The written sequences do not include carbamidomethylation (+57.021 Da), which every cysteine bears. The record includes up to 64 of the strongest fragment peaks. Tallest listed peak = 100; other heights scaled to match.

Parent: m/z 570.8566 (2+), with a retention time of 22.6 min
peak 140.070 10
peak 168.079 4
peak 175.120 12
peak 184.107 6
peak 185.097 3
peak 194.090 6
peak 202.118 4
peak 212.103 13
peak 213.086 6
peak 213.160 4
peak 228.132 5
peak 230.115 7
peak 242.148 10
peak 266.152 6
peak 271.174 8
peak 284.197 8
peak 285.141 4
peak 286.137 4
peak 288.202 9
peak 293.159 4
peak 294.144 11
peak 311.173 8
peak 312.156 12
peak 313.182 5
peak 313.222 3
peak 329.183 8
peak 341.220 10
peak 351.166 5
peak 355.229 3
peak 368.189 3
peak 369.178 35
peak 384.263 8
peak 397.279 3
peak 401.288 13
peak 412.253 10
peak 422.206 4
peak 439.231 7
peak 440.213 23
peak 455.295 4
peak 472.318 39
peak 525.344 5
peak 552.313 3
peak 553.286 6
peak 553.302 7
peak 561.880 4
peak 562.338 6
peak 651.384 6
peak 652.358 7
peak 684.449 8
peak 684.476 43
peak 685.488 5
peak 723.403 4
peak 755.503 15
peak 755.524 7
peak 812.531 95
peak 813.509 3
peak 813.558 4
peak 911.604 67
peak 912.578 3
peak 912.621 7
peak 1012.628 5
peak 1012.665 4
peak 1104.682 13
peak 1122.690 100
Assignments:
* 812.531 = y8
* 911.604 = y9
* 684.476 = y6
* 472.318 = y4
* 369.178 = b4-NH3
* 440.213 = b5-NH3
* 212.103 = b2-H2O
* 401.288 = y3
* 175.120 = y1
* 312.156 = b3-NH3
* 242.148 = internal GAL
* 341.220 = internal VGAL
* 288.202 = y2
* 384.263 = y3-NH3
* 271.174 = y2-NH3
* 329.183 = b3
* 311.173 = b3-H2O
* 284.197 = internal ALV
* 230.115 = b2
* 553.302 = b6-NH3
* 439.231 = b5-H2O
* 912.621 = y9 iso1
* 652.358 = b7-NH3
* 755.524 = y7
* 213.086 = b2-NH3
* 651.384 = b7-H2O
* 562.338 = p-NH3++
* 228.132 = internal VGA
* 685.488 = y6 iso1
* 1012.665 = y10
* 455.295 = y4-NH3
* 202.118 = a2
* 723.403 = b8-NH3
* 213.160 = internal LV
* 355.229 = internal ALVA
* 397.279 = internal LVAI
* 552.313 = b6-H2O
* 368.189 = b4-H2O
Top hit: QTVGALVAIIR
Certainty: very high, 99%
Modifications: none
Elemental formula: C51H93N15O14
Calculated mass: 1139.7026 Da
Mass error: -3.5 ppm
Share of listed intensity explained: 68%
Bonds covered: 9 of 10
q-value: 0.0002
Order not fixed by the main ion series: L6-V7

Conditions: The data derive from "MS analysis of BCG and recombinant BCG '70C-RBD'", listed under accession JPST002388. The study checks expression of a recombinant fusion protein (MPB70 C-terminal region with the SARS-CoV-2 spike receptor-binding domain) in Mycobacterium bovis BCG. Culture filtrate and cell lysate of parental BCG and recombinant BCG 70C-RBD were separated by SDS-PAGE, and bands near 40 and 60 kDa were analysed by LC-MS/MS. Recorded for this sample: organism: Mycobacterium bovis BCG; medium: Sauton medium; extract: SDS-PAGE gel band, in-gel trypsin digest. Protein digestion was performed with trypsin. Instrument for these spectra: TripleTOF 5600.